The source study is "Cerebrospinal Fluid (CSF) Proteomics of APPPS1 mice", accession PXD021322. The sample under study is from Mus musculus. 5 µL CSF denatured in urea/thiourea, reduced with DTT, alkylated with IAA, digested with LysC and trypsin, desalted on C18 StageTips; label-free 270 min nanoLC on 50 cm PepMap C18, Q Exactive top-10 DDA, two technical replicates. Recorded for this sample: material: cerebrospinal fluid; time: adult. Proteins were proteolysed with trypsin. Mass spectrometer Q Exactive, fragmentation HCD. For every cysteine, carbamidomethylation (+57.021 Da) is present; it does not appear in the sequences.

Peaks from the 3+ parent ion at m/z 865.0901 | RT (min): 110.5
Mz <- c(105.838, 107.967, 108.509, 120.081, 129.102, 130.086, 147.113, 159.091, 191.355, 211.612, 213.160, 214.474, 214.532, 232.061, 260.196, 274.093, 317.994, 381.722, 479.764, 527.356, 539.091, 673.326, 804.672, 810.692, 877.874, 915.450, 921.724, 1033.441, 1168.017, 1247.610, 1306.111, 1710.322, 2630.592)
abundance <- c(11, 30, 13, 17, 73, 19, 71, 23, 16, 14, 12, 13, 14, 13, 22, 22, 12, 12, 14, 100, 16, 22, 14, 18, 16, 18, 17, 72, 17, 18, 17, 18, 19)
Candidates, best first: {"RLSQLGGFSWDNCDEGKDPAVIK at M+1": "60%"}
Fragment ions:
immonium F 120.081
y1-H2O 129.102
y1-NH3 130.086
y1 147.113
immonium W 159.091
int(VI) 213.160
y2 260.196
y5 527.356
y12++ 673.326
b18++ 1033.441
b11 1247.610